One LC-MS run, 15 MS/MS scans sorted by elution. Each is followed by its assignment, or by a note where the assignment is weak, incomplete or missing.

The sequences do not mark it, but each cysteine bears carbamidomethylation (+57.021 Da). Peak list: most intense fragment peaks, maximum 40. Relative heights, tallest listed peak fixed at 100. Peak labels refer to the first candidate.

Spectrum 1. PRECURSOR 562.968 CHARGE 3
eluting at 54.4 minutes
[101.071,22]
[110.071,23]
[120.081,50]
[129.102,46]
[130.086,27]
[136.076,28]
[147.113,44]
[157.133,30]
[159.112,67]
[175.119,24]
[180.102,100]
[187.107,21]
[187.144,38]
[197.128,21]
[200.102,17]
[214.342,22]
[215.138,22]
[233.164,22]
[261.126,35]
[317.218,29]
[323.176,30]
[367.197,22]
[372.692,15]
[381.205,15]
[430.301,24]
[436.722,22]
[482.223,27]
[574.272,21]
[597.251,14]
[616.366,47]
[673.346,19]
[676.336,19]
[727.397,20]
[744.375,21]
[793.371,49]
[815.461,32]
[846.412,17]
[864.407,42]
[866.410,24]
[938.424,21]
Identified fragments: 159.112 = y3++; 616.366 = y6; 129.102 = y1-H2O; 147.113 = y1; 815.461 = y8; 317.218 = y3; 130.086 = y1-NH3; 430.301 = y4; 110.071 = imm H; 436.722 = b8++; 101.071 = imm Q; 744.375 = b7; 574.272 = b5; 727.397 = y7-NH3; 673.346 = b6; 372.692 = b7++
Call: LGHHEVAQAQGEIGIK
Reliability: very strong
Calculated monoisotopic mass: 1685.8849 Da; Explained intensity: 40%; Bond coverage: 8 of 15; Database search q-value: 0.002; Peptide ends: one end was not made by the enzyme; Residues whose order the peaks leave open: L1-E5, A9-Q10, G11-E12, G14-I15

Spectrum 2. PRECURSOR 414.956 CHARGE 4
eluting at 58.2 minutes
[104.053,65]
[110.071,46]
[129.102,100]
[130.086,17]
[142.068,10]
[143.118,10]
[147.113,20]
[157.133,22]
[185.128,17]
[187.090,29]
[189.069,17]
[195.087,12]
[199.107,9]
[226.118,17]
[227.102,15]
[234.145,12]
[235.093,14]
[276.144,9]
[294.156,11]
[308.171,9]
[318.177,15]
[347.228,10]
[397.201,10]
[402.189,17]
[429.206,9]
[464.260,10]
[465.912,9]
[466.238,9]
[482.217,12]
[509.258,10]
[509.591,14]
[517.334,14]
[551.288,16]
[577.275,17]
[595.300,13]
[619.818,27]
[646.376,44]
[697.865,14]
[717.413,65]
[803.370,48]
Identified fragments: 129.102 = y1-H2O; 104.053 = imm M; 803.370 = y7; 110.071 = imm H; 619.818 = y11++; 147.113 = y1; 130.086 = y1-NH3; 402.189 = y7++; 577.275 = y5; 551.288 = y10++; 318.177 = y3; 509.591 = y14+++ isotope; 697.865 = y13++; 235.093 = a2; 294.156 = internal GVH; 509.258 = y14+++; 429.206 = y4-NH3
Call: MMGVHGVK(me)PEMQGNK
Reliability: moderate

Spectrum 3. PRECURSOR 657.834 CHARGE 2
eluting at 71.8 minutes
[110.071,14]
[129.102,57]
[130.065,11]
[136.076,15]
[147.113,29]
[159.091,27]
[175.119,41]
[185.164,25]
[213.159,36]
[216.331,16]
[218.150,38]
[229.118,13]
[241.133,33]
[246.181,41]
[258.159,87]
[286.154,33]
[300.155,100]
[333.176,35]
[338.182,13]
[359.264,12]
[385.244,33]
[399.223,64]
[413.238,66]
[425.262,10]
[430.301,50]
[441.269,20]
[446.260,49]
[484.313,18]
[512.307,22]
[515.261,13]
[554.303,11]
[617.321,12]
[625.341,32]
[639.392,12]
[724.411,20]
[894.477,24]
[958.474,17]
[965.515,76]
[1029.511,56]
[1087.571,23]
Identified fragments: 258.159 = a2; 965.515 = y9-CH4SO; 413.238 = internal VAE(me)V; 1029.511 = y9; 175.119 = y1; 286.154 = b2; 625.341 = y5; 159.091 = imm W; 894.477 = y8-CH4SO; 724.411 = y6; 958.474 = y8; 110.071 = imm H; 515.261 = y9++; 554.303 = y4
Call: WVASM(ox)VAE(me)VHR
Reliability: weak

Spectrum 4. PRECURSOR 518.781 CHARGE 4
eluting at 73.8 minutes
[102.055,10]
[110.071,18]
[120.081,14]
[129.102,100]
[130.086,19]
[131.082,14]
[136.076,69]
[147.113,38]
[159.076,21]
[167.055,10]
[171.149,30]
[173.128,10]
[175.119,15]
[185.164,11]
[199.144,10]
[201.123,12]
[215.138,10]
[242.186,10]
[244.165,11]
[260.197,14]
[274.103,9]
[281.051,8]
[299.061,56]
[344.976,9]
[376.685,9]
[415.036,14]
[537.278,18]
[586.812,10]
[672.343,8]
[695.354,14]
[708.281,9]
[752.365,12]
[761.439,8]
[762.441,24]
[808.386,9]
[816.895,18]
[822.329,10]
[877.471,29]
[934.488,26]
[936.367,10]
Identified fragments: 129.102 = y1-H2O; 136.076 = imm Y; 147.113 = y1; 171.149 = a2; 130.086 = y1-NH3; 816.895 = y14++; 110.071 = imm H; 199.144 = b2; 102.055 = imm E; 808.386 = y14-NH3++
Call: VVLKYDEN(deam)GHSVINEVKK
Reliability: very weak
Not ruled out: VVIKYDEN(deam)GHSVINEVKK, very weak
Mass alone cannot separate the I and L versions.

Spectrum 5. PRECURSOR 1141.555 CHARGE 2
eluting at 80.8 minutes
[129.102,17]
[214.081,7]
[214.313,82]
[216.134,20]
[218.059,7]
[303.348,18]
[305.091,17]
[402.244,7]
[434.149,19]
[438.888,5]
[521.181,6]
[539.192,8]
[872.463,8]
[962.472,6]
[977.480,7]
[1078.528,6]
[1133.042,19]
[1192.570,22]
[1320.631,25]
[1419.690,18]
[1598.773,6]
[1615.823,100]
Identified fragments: no assignments
Call: no peptide assigned

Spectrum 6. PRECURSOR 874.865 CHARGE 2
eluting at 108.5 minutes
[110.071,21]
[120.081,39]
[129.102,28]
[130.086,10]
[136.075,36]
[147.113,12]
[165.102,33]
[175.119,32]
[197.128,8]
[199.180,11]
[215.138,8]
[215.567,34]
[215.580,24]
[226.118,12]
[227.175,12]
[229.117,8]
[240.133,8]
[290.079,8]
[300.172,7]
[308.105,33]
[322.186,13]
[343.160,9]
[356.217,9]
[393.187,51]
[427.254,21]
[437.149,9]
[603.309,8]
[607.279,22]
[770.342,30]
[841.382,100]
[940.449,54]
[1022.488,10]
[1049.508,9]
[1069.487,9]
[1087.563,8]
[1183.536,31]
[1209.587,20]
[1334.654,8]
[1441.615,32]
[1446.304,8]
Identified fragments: 841.382 = y6; 940.449 = y7; 393.187 = y2; 120.081 = imm F; 136.075 = imm Y; 308.105 = b2; 175.119 = y1; 1441.615 = y11; 1183.536 = y9; 770.342 = y5; 607.279 = y4; 1069.487 = y8; 343.160 = internal NEV; 437.149 = b3; 229.117 = internal EV; 290.079 = internal CE
Call: FCEENEVAYVDW(diox)R
Reliability: strong
Calculated monoisotopic mass: 1747.7148 Da; Explained intensity: 59%; Bond coverage: 10 of 12; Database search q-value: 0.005; Residues whose order the peaks leave open: F1-C2, V10-D11

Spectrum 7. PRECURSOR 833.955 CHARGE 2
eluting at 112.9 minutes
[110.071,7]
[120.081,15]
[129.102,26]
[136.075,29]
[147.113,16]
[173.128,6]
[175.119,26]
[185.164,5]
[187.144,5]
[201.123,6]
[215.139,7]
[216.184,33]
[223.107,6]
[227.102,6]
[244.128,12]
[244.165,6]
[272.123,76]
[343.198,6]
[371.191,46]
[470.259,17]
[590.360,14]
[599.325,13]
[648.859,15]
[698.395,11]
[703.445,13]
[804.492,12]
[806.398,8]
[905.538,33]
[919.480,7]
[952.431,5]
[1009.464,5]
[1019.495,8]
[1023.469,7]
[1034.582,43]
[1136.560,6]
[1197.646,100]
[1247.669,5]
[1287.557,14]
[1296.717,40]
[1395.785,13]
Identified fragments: 1197.646 = y10; 272.123 = b3; 371.191 = b4; 1034.582 = y9; 1296.717 = y11; 905.538 = y8; 136.075 = imm Y; 175.119 = y1; 470.259 = b5; 648.859 = y11++; 590.360 = y5; 599.325 = y10++; 1395.785 = y12; 703.445 = y6; 244.128 = a3; 804.492 = y7; 698.395 = y12++; 215.139 = internal TI; 201.123 = internal IS; 343.198 = a4; 173.128 = internal IS-CO; 187.144 = internal TI-CO
Call: DGVVVYT(fo)TTISSLKR
Reliability: strong
Calculated monoisotopic mass: 1665.8938 Da; Explained intensity: 75%; Bond coverage: 9 of 14; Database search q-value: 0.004; Residues whose order the peaks leave open: D1-V3, S11-K14

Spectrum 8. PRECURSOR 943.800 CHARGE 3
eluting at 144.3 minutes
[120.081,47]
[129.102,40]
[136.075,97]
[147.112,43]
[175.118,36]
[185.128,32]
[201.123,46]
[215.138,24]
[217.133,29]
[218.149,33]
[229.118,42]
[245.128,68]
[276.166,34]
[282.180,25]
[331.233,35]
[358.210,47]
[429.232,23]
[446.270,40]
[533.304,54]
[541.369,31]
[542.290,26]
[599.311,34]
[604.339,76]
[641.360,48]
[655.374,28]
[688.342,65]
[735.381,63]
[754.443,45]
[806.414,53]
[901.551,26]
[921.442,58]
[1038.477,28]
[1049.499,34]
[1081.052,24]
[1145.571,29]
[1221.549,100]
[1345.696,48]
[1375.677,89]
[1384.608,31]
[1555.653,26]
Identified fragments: 1221.549 = y12; 136.075 = imm Y; 604.339 = y6; 245.128 = internal PF; 735.381 = y7; 921.442 = y9; 533.304 = y5; 806.414 = y8; 358.210 = internal PFI; 120.081 = imm F; 201.123 = internal IS; 754.443 = b8; 446.270 = y4; 175.118 = y1; 1049.499 = y10; 276.166 = y2; 185.128 = b2; 1384.608 = y13; 217.133 = internal PF-CO; 655.374 = b7; 1038.477 = y19++; 215.138 = internal IT
Call: LAISQAAVPFIYGNYGDQN(deam)AMASGITR
Reliability: strong
Not ruled out: LAISQAAVPFIYGNYGDQN(deam)AMASGLTR, very weak
Mass alone cannot separate the I and L versions.
Calculated monoisotopic mass: 2828.3803 Da; Explained intensity: 61%; Bond coverage: 14 of 26; Residues whose order the peaks leave open: L1-A2, I3-A7, P9-N14, G16-D17, G24-I25

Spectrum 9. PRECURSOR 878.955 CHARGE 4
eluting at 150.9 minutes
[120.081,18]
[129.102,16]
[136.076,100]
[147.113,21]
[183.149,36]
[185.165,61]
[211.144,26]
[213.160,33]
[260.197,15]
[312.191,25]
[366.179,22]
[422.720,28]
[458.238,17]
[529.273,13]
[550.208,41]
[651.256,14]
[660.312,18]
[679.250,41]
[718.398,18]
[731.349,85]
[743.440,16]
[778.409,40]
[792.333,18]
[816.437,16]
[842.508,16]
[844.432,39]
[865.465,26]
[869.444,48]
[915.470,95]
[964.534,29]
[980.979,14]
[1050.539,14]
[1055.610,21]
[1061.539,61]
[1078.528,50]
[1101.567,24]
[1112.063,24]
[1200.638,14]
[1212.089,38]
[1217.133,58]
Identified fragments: 136.076 = imm Y; 915.470 = b9; 731.349 = b7; 185.165 = internal LV-CO; 1061.539 = y19++; 1217.133 = y22++; 1078.528 = b10; 844.432 = b8; 183.149 = internal PI-CO; 213.160 = internal LV; 422.720 = b8++; 211.144 = internal PI; 312.191 = internal PIT; 1101.567 = y10; 1112.063 = y20++; 366.179 = b7++; 147.113 = y1; 660.312 = b6; 458.238 = b9++; 129.102 = y1-H2O; 816.437 = y7; 260.197 = y2; 1050.539 = a10; 1200.638 = y11; 529.273 = b5
Call: RASVDMAIAYPITPQSEVMHLVGDIYAQGHIK via the M+2 peak
Reliability: strong
Calculated monoisotopic mass: 3509.7799 Da; Explained intensity: 70%; Bond coverage: 13 of 31; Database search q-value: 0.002; Residues whose order the peaks leave open: R1-D5, P11-I12, P14-L21, G23-I25, Y26-H30

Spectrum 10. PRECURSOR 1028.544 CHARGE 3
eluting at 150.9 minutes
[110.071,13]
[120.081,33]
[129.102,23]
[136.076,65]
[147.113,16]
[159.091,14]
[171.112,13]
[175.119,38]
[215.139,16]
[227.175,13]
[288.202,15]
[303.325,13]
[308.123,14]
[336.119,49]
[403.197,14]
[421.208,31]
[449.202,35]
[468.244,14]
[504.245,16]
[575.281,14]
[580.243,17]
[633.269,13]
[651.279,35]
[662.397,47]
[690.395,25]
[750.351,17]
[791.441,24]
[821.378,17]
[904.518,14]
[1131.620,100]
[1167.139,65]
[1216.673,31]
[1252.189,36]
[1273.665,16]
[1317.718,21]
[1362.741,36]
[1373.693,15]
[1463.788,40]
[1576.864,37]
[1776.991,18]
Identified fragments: 1131.620 = y21++; 136.076 = imm Y; 1167.139 = y22++; 336.119 = b3; 662.397 = y5; 1463.788 = y13; 175.119 = y1; 1576.864 = y14; 1362.741 = y12; 1252.189 = y24++; 651.279 = b6; 449.202 = b4; 421.208 = a4; 1216.673 = y23++; 791.441 = y6; 1317.718 = y25++; 1776.991 = y16; 750.351 = b7; 580.243 = b5; 821.378 = b8; 215.139 = internal LT; 308.123 = a3; 904.518 = y7; 227.175 = internal IL; 171.112 = internal AV; 633.269 = b6-H2O
Call: N(deam)GYLMAVAPTSSISILTGTTQAIEPVYKR via the M+1 peak
Reliability: strong
Calculated monoisotopic mass: 3081.6056 Da; Explained intensity: 78%; Bond coverage: 14 of 28; Residues whose order the peaks leave open: N1-Y3, P9-I13, S14-I15, G18-A22, P25-K28

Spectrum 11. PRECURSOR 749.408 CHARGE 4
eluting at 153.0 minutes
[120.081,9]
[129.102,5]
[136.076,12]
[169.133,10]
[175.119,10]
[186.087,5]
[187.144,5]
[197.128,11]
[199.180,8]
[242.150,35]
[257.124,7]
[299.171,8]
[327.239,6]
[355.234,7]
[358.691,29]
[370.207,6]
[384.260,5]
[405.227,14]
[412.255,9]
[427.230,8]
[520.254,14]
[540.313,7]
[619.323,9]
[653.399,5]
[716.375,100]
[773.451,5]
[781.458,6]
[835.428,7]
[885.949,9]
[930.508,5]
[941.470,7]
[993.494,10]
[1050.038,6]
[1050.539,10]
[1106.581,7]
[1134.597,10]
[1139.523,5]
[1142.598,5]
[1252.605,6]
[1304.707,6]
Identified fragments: 716.375 = y6; 242.150 = b3; 358.691 = y6++; 520.254 = y4; 405.227 = y3; 197.128 = internal PV; 1134.597 = y10; 169.133 = internal PV-CO; 993.494 = y19++; 1050.539 = y20++ isotope; 175.119 = y1; 885.949 = y17++; 619.323 = y5; 412.255 = b5; 120.081 = imm F; 299.171 = internal INA; 355.234 = b4; 257.124 = internal NAA; 1106.581 = y21++; 941.470 = y18-NH3++; 835.428 = y16++; 327.239 = a4; 1304.707 = y12; 1050.038 = y20++; 370.207 = internal INAA; 781.458 = b9; 186.087 = internal NA; 384.260 = a5; 930.508 = y8
Call: GALIGINAAILSQTGGNHGIGFTIPVDMVR via the M+2 peak
Reliability: very strong
Calculated monoisotopic mass: 2991.5964 Da; Explained intensity: 84%; Bond coverage: 16 of 29; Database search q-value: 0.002; Residues whose order the peaks leave open: G1-L3, I6-A9, S12-Q13, G15-H18, G19-I20, G21-F22, T23-I24, M28-V29

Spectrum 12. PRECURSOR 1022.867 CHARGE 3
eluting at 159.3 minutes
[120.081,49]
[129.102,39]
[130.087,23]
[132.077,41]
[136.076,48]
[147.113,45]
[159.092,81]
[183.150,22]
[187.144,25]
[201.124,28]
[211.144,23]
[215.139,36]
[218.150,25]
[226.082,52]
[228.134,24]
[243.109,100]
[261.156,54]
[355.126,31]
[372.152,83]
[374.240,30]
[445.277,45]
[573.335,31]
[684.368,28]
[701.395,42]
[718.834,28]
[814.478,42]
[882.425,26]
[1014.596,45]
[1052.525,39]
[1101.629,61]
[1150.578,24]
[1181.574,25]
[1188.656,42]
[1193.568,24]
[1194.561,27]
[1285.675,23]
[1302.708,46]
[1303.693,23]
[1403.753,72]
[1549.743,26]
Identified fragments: 243.109 = b2; 372.152 = b3; 159.092 = imm W; 1403.753 = y13; 1101.629 = y10; 261.156 = y2; 226.082 = b2-NH3; 1302.708 = y12; 445.277 = y4; 147.113 = y1; 1014.596 = y9; 814.478 = y7; 1188.656 = y11; 701.395 = y6; 129.102 = y1-H2O; 215.139 = internal LT; 573.335 = y5; 355.126 = b3-NH3; 374.240 = y3; 684.368 = y6-NH3; 201.124 = internal SL; 718.834 = b12++; 1194.561 = b10 isotope; 1549.743 = b13; 187.144 = internal LT-CO; 228.134 = internal LN; 1193.568 = b10; 1285.675 = y12-NH3; 130.087 = y1-NH3; 211.144 = internal PL; 183.150 = internal PL-CO
Call: NQEVDPLHIM(ox)WGLLTNSSSLLQQALNK via the M+1 peak
Reliability: strong
Calculated monoisotopic mass: 3064.5652 Da; Explained intensity: 81%; Bond coverage: 17 of 26; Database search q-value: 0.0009; Residues whose order the peaks leave open: N1-Q2, V4-M10, W11-G12, S19-L20

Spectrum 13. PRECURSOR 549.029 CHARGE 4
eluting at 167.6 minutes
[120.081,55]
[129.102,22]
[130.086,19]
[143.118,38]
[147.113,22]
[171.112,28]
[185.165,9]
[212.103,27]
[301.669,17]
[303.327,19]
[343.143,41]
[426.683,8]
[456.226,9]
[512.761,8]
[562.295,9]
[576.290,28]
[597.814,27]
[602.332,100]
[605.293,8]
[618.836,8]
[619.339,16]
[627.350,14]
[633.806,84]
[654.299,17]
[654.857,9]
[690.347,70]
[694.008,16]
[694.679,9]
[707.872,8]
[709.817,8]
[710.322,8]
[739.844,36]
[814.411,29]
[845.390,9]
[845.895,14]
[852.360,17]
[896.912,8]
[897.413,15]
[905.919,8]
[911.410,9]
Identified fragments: 602.332 = y5; 120.081 = imm F; 343.143 = internal PNM; 143.118 = a2; 814.411 = y7; 171.112 = b2; 212.103 = internal PN; 147.113 = y1; 129.102 = y1-H2O; 130.086 = y1-NH3; 301.669 = y5++; 654.299 = y12++; 897.413 = y16-NH3++; 627.350 = b6-NH3; 456.226 = internal PNMI; 905.919 = y16++; 710.322 = y13-H2O++ isotope; 709.817 = y13-H2O++; 896.912 = y16-H2O++
Call: IGLVNFLEGIGIDPDPNMIK + a calcium ion in place of two protons (+37.947 Da) (site open)
Reliability: weak

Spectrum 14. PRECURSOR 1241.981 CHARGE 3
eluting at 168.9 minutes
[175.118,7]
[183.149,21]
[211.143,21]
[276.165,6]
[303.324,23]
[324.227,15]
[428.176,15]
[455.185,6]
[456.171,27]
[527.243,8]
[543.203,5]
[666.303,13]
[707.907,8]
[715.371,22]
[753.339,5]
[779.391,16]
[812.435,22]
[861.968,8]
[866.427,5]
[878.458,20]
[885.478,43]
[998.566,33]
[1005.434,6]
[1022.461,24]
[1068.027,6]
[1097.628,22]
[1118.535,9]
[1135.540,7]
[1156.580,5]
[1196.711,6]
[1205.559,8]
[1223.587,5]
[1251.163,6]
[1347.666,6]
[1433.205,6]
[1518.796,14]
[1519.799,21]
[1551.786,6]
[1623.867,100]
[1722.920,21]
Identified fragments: 1623.867 = y14; 885.478 = y7; 998.566 = y8; 1022.461 = b9; 812.435 = y14++; 715.371 = y5; 1097.628 = y9; 1722.920 = y15; 183.149 = internal PI-CO; 211.143 = internal PI; 428.176 = internal PSQD; 324.227 = internal PII; 527.243 = internal PSQDV; 1205.559 = b11-NH3; 861.968 = y15++; 1135.540 = b10; 175.118 = y1; 1196.711 = y10; 455.185 = internal PANGD; 1005.434 = b9-NH3; 276.165 = y2
Call: TLMM(ox)STNNLLSPANGDPIIVPSQDVVLGLYYITR via the M+2 peak
Reliability: very weak
Not ruled out: TLM(ox)MSTNNLLSPANGDPIIVPSQDVVLGLYYITR via the M+2 peak, very weak; TLM(ox)MSTNNLLSPAN(deam)GDPIIVPSQDVVLGLYYITR via the M+1 peak, very weak

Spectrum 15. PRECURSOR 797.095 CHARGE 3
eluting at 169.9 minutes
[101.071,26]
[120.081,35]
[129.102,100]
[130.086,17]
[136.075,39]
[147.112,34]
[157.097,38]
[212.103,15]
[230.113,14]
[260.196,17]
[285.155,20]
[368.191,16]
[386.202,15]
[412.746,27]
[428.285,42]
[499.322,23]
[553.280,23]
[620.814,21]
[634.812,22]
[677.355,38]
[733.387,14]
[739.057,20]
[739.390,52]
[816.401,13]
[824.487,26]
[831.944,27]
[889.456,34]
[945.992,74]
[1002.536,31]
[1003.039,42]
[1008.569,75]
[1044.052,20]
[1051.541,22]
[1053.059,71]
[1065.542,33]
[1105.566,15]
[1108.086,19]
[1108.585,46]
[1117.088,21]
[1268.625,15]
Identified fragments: 129.102 = a2; 1008.569 = y10; 945.992 = y18++; 1053.059 = y20++; 1108.585 = y21-NH3++; 1003.039 = y19++ isotope; 428.285 = y4; 136.075 = imm Y; 157.097 = b2; 889.456 = y17++; 147.112 = y1; 1002.536 = y19++; 412.746 = y8++; 101.071 = imm Q; 824.487 = y8; 499.322 = y5; 1117.088 = y21++; 285.155 = b3; 1044.052 = y20-H2O++; 1108.086 = y21-H2O++; 130.086 = y1-NH3; 260.196 = y2; 368.191 = b4-H2O; 1268.625 = b12; 212.103 = internal QT-H2O; 386.202 = b4; 230.113 = internal QT
Call: GVQTLLDAVVAYLPSPVEAPAIK with a calcium ion in place of two protons (+37.947 Da) (unlocalised)
Reliability: strong

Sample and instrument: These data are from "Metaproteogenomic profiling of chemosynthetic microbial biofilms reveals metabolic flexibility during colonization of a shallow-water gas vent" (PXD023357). The sample: organism: microbial mat metagenome (Epsilon- and Gammaproteobacteria); material: filamentous microbial biofilm; setting: shallow-water marine gas vent, about 3 m depth; extract: total protein, Laemmli buffer and urea, in-gel trypsin digest; method: label-free nanoLC-MS/MS, C18, Q Exactive HF, data-dependent acquisition. The protease here was trypsin.